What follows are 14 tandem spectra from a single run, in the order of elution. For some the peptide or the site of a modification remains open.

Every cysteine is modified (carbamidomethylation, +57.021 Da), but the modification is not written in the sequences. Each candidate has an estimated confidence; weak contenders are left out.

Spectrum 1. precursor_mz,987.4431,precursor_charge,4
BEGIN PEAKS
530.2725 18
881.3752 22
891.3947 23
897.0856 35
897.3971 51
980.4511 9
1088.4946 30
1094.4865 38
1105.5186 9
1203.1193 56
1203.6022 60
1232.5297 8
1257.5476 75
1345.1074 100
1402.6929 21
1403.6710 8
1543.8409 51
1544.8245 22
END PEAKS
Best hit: SRDYDMIVGGYPQSNSPGNEQREFWSSAAADNPGSR as its M+1 isotope (low, 60%); else another sequence or form (low, 40%)
Ion assignments: y5 = 530.2725, b7 = 881.3752, y25+++ = 897.0856, b8 = 980.4511, y20++ = 1088.4946, b10 = 1094.4865, y23++ = 1232.5297, b11 = 1257.5476, y25++ = 1345.1074

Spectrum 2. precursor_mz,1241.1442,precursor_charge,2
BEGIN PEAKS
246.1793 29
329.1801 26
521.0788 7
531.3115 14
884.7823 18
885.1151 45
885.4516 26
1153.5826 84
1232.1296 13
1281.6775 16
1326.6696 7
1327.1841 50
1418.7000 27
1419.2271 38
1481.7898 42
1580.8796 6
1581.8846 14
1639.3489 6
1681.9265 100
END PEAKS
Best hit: TVQWQEQVSLKPYNTFGIDVK as its M+1 isotope (high, 90%)
Ion assignments: y2 = 246.1793, b3 = 329.1801, y5 = 531.3115, y10 = 1153.5826, p-NH3++ = 1232.1296, y11 = 1281.6775, y13 = 1481.7898

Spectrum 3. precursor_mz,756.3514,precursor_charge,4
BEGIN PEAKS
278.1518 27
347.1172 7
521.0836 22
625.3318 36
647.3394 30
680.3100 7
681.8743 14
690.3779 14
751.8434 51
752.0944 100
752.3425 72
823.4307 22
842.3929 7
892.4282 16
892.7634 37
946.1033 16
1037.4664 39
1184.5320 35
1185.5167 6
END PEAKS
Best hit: WCLAHHKENFLYTHFDEICEIMK as its M+1 isotope (low, 40%); else WCLAHHKENFLYTHFEDICEIMK as its M+1 isotope (very low, 20%); else another sequence or form (low, 40%)
Different peptides fit this precursor.
Ion assignments, taking the likeliest candidate: y2 = 278.1518, b2 = 347.1172, y5 = 680.3100, p-NH3++++ = 751.8434, p-NH3++++ isotope = 752.0944, p-NH3++++ 2nd isotope = 752.3425, b13-NH3++ = 842.3929, y21+++ = 892.4282, y21+++ isotope = 892.7634, y8 = 1037.4664, y9 = 1184.5320

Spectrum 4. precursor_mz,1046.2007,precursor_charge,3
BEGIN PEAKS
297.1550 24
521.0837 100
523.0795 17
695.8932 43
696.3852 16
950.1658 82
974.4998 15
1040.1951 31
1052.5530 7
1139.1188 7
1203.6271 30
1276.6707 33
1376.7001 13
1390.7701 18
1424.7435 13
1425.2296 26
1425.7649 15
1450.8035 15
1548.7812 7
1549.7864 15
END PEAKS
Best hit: ESAPAQFEVNLHHVADPLKACDYAVLLK as its M+1 isotope (very low, 35%); else ESAPAQFEVNLHHVADPIKACDYAVLLK as its M+1 isotope (very low, 15%); else ESAPAQFEVN[+0.9840]LHHVADPLKACDYAVLLK (very low, 10%); else another sequence or form (low, 40%)
Ion assignments, taking the likeliest candidate: int PAQ = 297.1550, y12++ = 695.8932, y25+++ = 950.1658, p-NH3+++ = 1040.1951, y9 = 1052.5530, y22++ = 1276.6707, y12 = 1390.7701, y25++ = 1424.7435

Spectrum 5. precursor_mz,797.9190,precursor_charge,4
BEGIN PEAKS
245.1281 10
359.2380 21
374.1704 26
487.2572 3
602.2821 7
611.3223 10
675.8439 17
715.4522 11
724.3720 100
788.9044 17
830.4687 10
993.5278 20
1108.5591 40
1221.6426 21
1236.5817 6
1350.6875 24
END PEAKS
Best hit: QTGLVVGVEKANLDIN[+0.9840]KGEICVLMGLSGSGK as its M+1 isotope (very low, 15%); else QTGLVVGVEKAN[+0.9840]LDINKGEICVLMGLSGSGK as its M+1 isotope (very low, 15%); else another sequence or form (moderate, 70%)
Ion assignments, taking the likeliest candidate: y12++ = 611.3223, y13++ = 675.8439, y11 = 1108.5591, y12 = 1221.6426, y13 = 1350.6875

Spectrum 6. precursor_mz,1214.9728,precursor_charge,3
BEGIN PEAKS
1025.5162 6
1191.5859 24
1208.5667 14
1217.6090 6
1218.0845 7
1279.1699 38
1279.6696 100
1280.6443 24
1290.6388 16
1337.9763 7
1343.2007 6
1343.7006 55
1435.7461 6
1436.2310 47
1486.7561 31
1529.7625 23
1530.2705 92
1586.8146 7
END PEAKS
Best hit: VLAANLSTGQ[+0.9840]GAPGEILSASKDGLVVACGDQALSLTR as its M+2 isotope (low, 50%); else VLAANLSTGQGAPGEILSASKDGLVVACGDQALSLTR as its M+3 isotope (very low, 10%); else another sequence or form (low, 40%)
A deamidated peptide is hard to tell from a heavier isotope of the unmodified one.
Ion assignments, taking the likeliest candidate: y11 = 1191.5859, y25++ = 1279.1699, y25++ isotope = 1279.6696, y12 = 1290.6388, y27++ = 1343.2007, y27++ isotope = 1343.7006, y29++ = 1436.2310, y30++ = 1486.7561, y31++ = 1530.2705, y32++ = 1586.8146

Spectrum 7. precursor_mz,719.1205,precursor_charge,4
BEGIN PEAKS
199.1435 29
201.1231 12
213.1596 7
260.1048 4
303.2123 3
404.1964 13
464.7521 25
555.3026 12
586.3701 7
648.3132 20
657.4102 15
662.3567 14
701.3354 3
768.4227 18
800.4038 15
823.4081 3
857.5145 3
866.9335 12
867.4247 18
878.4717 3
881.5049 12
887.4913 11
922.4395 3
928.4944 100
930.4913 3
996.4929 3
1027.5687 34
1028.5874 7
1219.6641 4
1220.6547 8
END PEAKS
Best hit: VVLSGGPTGIMQSCMDLVVPYIHDRK as its M+1 isotope (high, 85%); else another sequence or form (very low, 15%)
Ion assignments: b2 = 199.1435, int LS = 201.1231, int VL = 213.1596, int MQ = 260.1048, y2 = 303.2123, y7++ = 464.7521, y4 = 555.3026, b9 = 768.4227, y13++ = 823.4081, y14++ = 866.9335, b10 = 881.5049, y15-NH3++ = 922.4395, y7 = 928.4944, y16++ = 996.4929, y8 = 1027.5687

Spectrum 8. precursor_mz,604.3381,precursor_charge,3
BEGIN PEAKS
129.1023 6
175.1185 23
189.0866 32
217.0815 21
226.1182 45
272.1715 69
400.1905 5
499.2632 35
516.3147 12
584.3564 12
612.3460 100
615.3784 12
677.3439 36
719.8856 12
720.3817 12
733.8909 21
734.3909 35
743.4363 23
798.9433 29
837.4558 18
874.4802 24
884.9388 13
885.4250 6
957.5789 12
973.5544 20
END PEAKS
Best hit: RAGDVIPQVMQVVLER as its M+1 isotope (moderate, 70%); else RAGDVIPQVMQVVIER as its M+1 isotope (very low, 25%)
The I/L forms fit the peaks equally well.
Ion assignments, taking the likeliest candidate: y1 = 175.1185, int PQ = 226.1182, b4 = 400.1905, b5 = 499.2632, y4 = 516.3147, b6 = 612.3460, y5 = 615.3784, y6 = 743.4363, b8 = 837.4558, y7 = 874.4802, y8 = 973.5544

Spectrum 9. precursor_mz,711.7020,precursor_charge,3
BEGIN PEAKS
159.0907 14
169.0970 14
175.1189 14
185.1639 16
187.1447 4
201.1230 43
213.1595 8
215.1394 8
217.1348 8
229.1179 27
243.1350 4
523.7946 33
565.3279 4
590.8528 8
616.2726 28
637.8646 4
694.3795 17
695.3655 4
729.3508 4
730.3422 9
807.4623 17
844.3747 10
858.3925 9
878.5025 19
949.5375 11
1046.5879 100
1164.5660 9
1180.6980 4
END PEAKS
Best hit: VEPFEGANIEPAALEFTGIK as its M+1 isotope (high, 90%)
Ion assignments: int PA = 169.0970, a2 = 201.1230, int IE-CO = 215.1394, b2 = 229.1179, int IE = 243.1350, y10++ = 523.7946, y5 = 565.3279, int PFEGAN = 616.2726, y6 = 694.3795, b7 = 730.3422, y7 = 807.4623, b8 = 844.3747, y8 = 878.5025, y9 = 949.5375, y10 = 1046.5879

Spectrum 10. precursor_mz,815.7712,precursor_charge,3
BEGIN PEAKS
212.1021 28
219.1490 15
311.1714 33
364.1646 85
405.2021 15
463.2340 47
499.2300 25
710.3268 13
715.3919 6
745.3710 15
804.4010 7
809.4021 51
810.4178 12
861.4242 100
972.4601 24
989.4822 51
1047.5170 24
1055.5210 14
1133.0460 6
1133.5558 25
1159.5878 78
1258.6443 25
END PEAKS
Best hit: VFPNVGM[+15.9949]PNVLVGLQGNQVVGCK as its M+3 isotope (moderate, 65%); else VFPNVGM[+15.9949]PN[+0.9840]VLVGLQGNQVVGCK as its M+2 isotope (very low, 15%); else VFPN[+0.9840]VGM[+15.9949]PNVLVGLQGNQVVGCK as its M+2 isotope (very low, 10%)
A deamidated peptide is hard to tell from a heavier isotope of the unmodified one.
Ion assignments, taking the likeliest candidate: int PN = 212.1021, a2 = 219.1490, int PNV = 311.1714, y3 = 364.1646, y4 = 463.2340, y7 = 804.4010, y8 = 861.4242, b9 = 972.4601, y9 = 989.4822, y11 = 1159.5878

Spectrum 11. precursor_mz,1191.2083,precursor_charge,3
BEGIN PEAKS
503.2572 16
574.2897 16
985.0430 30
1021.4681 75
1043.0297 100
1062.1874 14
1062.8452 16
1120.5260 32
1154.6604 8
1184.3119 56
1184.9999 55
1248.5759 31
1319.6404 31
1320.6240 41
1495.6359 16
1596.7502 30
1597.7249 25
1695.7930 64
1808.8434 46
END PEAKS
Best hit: MYGNSAMPYLDGSNPYLVNYAQVNDFAAAQER as its M+2 isotope (moderate, 70%); else MYGDSAMPYLDGSNPYLVNYAQVNDFAAAQER as its M+1 isotope (very low, 10%); else another sequence or form (very low, 20%)
Different peptides fit this precursor.
Ion assignments, taking the likeliest candidate: y4 = 503.2572, y5 = 574.2897, y9 = 1021.4681, y10 = 1120.5260, y11 = 1248.5759, y12 = 1319.6404, y14 = 1596.7502, y15 = 1695.7930

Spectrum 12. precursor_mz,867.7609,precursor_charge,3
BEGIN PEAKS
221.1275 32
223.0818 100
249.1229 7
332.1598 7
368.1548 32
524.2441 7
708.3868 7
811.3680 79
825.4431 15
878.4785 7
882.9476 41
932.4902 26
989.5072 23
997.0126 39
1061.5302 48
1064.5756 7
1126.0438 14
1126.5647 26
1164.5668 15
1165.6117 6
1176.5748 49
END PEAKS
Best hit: FTTEEEVDYAAQKVCEAVNKLR as its M+1 isotope (moderate, 75%); else FTTEEEVDYAAQEVCKAVNKLR as its M+1 isotope (very low, 10%)
Different peptides fit this precursor.
Ion assignments, taking the likeliest candidate: a2 = 221.1275, b2 = 249.1229, b3-H2O = 332.1598, y12++ = 708.3868, y14++ = 825.4431, y15++ = 882.9476, y16++ = 932.4902, y8 = 989.5072, y17++ = 997.0126, y18++ = 1061.5302, y19++ = 1126.0438, y20++ = 1176.5748

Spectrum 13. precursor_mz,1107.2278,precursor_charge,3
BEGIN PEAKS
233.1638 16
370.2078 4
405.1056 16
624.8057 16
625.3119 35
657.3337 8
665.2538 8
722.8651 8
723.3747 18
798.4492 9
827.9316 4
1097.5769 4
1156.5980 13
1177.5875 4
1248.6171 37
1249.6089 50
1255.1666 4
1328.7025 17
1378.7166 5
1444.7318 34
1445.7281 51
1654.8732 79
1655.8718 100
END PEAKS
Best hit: LFCDEIEVGMVGVNVPLPVPVAYHSFGGWK as its M+3 isotope (low, 50%); else LFCDEIEVGMVGVN[+0.9840]VPLPVPVAYHSFGGWK as its M+2 isotope (very low, 10%); else another sequence or form (low, 40%)
A deamidated peptide is hard to tell from a heavier isotope of the unmodified one.
Ion assignments, taking the likeliest candidate: a2 = 233.1638, int VGVN = 370.2078, int CDE = 405.1056, y11++ = 624.8057, y11++ isotope = 625.3119, b5 = 665.2538, y13++ = 722.8651, y15++ = 827.9316, y11 = 1248.6171, y13 = 1444.7318, y13 isotope = 1445.7281, y15 = 1654.8732, y15 isotope = 1655.8718

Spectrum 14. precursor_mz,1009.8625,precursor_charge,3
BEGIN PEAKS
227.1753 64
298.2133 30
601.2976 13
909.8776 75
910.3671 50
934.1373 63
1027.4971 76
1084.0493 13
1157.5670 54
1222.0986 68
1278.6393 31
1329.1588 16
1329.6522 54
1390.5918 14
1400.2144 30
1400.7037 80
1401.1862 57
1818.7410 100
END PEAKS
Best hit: LLAATIEFLHTATLLHDDVVDMSGMRR as its M+2 isotope (high, 90%)
Ion assignments: b2 = 227.1753, b3 = 298.2133, y18++ = 1027.4971, y19++ = 1084.0493, y20++ = 1157.5670, y21++ = 1222.0986, y22++ = 1278.6393, y23++ = 1329.1588, y23++ isotope = 1329.6522, y25++ = 1400.2144

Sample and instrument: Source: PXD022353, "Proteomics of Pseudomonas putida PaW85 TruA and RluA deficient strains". The sample analysed here came from Pseudomonas putida KT2440. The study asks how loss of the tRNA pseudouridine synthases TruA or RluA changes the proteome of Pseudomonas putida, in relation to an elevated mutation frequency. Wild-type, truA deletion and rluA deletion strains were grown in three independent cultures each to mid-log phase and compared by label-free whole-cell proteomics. Recorded for this sample: strain: PaW85 (KT2440 isogenic); material: whole cells; genotype: wild type; medium: M9 glucose + casamino acids; time: mid-log phase. Cleaved with trypsin. MS used: LTQ Orbitrap XL.